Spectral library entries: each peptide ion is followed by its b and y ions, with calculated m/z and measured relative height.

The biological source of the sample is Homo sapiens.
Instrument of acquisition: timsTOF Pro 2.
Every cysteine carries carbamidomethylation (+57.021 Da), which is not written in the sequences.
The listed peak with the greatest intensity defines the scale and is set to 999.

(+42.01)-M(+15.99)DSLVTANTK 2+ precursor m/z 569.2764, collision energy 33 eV
[248.160]=303 (y2)
[305.080]=286 (b2)
[362.203]=278 (y3)
[392.112]=294 (b3)
[433.241]=755 (y4)
[505.196]=120 (b4)
[534.288]=746 (y5)
[633.357]=999 (y6)
[746.441]=440 (y7)
[833.473]=535 (y8)
[948.500]=274 (y9)

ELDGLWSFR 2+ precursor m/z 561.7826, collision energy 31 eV
[322.187]=370 (y2)
[409.219]=414 (y3)
[415.182]=444 (b4)
[595.299]=999 (y4)
[708.383]=266 (y5)
[765.404]=237 (y6)
[880.431]=733 (y7)
[993.515]=289 (y8)

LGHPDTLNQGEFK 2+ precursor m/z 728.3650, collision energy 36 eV
[294.181]=261 (y2)
[308.172]=999 (b3)
[405.224]=246 (b4)
[480.245]=246 (y4)
[520.251]=212 (b5)
[608.304]=530 (y5)
[621.299]=238 (b6)
[722.347]=201 (y6)
[734.383]=269 (b7)
[835.431]=314 (y7)
[848.426]=193 (b8)
[936.479]=132 (y8)
[976.485]=254 (b9)
[1033.506]=189 (b10)
[1051.505]=238 (y9)
[1148.558]=734 (y10)
[1162.549]=276 (b11)
[1309.617]=42 (b12)

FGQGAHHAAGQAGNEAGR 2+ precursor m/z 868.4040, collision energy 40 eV
[432.220]=786 (y4)
[598.273]=999 (b6)
[603.284]=542 (y6)
[674.322]=755 (y7)
[735.332]=521 (b7)
[802.380]=755 (y8)
[806.369]=808 (b8)
[859.402]=138 (y9)
[877.406]=648 (b9)
[930.439]=276 (y10)
[1001.476]=478 (y11)
[1062.486]=574 (b11)
[1133.524]=553 (b12)
[1138.535]=638 (y12)

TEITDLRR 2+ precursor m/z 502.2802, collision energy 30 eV
[231.098]=962 (b2)
[331.220]=370 (y2)
[344.182]=81 (b3)
[444.304]=984 (y3)
[445.229]=533 (b4)
[559.331]=496 (y4)
[560.256]=274 (b5)
[660.379]=999 (y5)
[673.340]=333 (b6)
[773.463]=599 (y6)
[829.441]=740 (b7)
[902.505]=548 (y7)

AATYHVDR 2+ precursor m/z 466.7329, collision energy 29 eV
[244.129]=63 (b3)
[290.146]=136 (y2)
[389.214]=455 (y3)
[407.193]=56 (b4)
[526.273]=999 (y4)
[544.251]=75 (b5)
[643.320]=40 (b6)
[689.337]=484 (y5)
[758.347]=10 (b7)
[790.384]=481 (y6)
[861.421]=86 (y7)

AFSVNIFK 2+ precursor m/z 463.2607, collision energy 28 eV
[294.181]=350 (y2)
[407.265]=522 (y3)
[521.308]=361 (y4)
[620.377]=322 (y5)
[707.409]=999 (y6)
[854.477]=328 (y7)

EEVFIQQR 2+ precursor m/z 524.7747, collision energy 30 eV
[259.092]=438 (b2)
[303.178]=241 (y2)
[358.161]=155 (b3)
[431.236]=393 (y3)
[544.320]=641 (y4)
[618.313]=169 (b5)
[691.389]=999 (y5)
[790.457]=369 (y6)
[919.500]=141 (y7)